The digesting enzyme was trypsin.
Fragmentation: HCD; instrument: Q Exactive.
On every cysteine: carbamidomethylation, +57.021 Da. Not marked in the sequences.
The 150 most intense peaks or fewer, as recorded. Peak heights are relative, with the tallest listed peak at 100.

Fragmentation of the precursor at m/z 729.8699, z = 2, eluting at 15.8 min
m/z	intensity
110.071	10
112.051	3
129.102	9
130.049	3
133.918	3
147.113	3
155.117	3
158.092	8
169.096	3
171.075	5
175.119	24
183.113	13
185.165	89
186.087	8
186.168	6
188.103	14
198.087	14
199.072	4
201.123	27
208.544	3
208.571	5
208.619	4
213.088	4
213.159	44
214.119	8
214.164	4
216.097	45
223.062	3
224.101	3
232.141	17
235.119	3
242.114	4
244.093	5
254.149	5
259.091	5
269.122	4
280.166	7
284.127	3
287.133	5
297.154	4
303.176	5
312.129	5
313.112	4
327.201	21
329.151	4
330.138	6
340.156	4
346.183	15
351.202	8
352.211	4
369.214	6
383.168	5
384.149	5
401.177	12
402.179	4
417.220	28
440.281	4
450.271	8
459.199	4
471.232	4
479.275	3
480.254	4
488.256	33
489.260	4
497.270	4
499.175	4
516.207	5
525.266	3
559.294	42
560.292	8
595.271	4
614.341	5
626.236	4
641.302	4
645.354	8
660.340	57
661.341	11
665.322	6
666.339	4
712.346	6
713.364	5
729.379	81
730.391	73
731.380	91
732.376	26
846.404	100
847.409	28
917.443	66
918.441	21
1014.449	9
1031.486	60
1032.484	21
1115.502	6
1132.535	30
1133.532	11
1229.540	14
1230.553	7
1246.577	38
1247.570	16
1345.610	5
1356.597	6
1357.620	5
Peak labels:
175.119,y1
232.141,y2
346.183,y3
417.220,y4
488.256,y5
559.294,y6
660.340,y7
846.404,y9
917.443,y10
1031.486,y11
1132.535,y12
1246.577,y13
213.159,b2
327.201,b3
158.092,y1-NH3
471.232,y5-NH3
713.364,y8-H2O
1014.449,y11-NH3
1115.502,y12-NH3
1229.540,y13-NH3
525.266,b5-NH3
185.165,a2
186.087,internal NA
188.103,internal NT-CO
198.087,internal NT-H2O
214.119,internal VN
216.097,internal NT
269.122,internal TNA-H2O
287.133,internal TNA
312.129,internal NTN-H2O
330.138,internal NTN
401.177,internal NTNA
186.168,a2 13C
214.164,b2 13C
402.179,internal NTNA 13C
489.260,y5 13C
560.292,y6 13C
661.341,y7 13C
847.409,y9 13C
918.441,y10 13C
1032.484,y11 13C
1133.532,y12 13C
1230.553,y13-NH3 13C
1247.570,y13 13C
Peptide candidates:
1) LVNTNADATAAANGR (0.99)
Mods: none
Elemental formula: C58H99N21O23
Theoretical neutral mass: 1457.7223 Da
Matched intensity: 64%
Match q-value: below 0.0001
Precursor neutral mass: 1457.725 Da
Stretches of unproven order: L1-V2, D7-A8